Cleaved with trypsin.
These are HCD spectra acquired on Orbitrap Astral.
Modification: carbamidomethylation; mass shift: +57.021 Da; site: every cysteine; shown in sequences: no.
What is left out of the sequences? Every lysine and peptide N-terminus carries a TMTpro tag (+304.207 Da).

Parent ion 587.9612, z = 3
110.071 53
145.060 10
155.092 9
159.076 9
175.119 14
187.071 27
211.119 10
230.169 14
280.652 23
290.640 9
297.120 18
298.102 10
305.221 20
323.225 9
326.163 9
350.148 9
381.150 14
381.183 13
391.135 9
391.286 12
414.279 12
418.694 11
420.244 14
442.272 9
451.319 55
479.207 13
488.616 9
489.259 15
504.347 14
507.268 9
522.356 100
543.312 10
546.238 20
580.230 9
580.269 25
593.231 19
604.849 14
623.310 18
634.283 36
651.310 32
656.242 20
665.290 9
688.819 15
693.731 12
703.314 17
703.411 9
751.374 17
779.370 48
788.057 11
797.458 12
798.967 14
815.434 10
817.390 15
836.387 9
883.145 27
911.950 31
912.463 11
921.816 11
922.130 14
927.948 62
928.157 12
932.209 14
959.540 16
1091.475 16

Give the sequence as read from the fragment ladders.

At charge 3+, a precursor m/z of 587.9612 gives a neutral mass of 1760.862 Da.

y series (read from the C-terminus; start 19.018, water plus a proton):
y1 451.319: +432.301 = K(+304.21)
y2 522.356: +71.037 = A
y 797.458: +275.102 = a gap consistent with M(+15.99) + Q
Remainder from the last y ion to MH+: 964.41 = a stretch of undetermined residues

The b-ion series, read from the N-terminus, with a start of 1.007 (one proton):
b1 420.244: +419.237 = a mass that would fit D, after taking off the terminal +304.21
b2 580.269: +160.025 = C(+57.02)
b3 651.310: +71.041 = A
b4 779.370: +128.060 = Q
b5 836.387: +57.017 = G

Between the cleavages of b 836.387 and y 797.458, by the precursor mass: 129.03 = E

Combined: <419.237>CAQGE<275.102>AK. These steps give only the mass of each gap.

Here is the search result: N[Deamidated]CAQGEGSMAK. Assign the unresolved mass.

The gap of 419.237 is [TMTpro]-N[Deamidated], calculated 419.234.
The gap of 275.102 is GSM, calculated 275.094.
Whole peptide: calculated 1760.868 Da, measured 1760.862.

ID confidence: very strong, 99%
Fragment assignments: b1 (420.24), y1 (451.32), y2-H2O (504.35), y2 (522.36), b2 (580.27), a3 (623.31), b3-NH3 (634.28), b3 (651.31), a4 (751.37), b4 (779.37), y5 (797.46), b5 (836.39), b8-H2O (1091.48)